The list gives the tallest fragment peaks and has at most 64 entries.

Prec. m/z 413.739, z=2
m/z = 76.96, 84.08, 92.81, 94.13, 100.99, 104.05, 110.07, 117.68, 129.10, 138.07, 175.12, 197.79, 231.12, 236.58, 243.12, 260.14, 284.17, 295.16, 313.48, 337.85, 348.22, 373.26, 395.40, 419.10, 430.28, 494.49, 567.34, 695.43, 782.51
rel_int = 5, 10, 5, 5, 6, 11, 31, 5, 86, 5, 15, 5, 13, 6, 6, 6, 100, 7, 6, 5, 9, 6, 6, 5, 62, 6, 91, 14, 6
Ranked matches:
  MKHGVVR, 0.99
Elemental formula: C35H63N13O8S
Matched intensity: 67%
Bond coverage: 5 of 6
Fragment annotation: y1 175.12; y3 373.26; y4 430.28; y5 567.34; y5 2+ 284.17; y6 695.43; y6 2+ 348.22; b2 260.14; b2-NH3 243.12; immonium K-NH3 84.08; immonium M 104.05; immonium H 110.07

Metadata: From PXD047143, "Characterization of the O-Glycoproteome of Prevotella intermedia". Species: Prevotella intermedia ATCC 25611 = DSM 20706. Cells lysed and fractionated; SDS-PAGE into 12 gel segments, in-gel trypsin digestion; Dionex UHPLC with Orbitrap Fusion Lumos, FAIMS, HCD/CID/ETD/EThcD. Experimental condition: strain: ATCC 25611. Digestion protease: trypsin. Mass spectrometer: Orbitrap Fusion Lumos.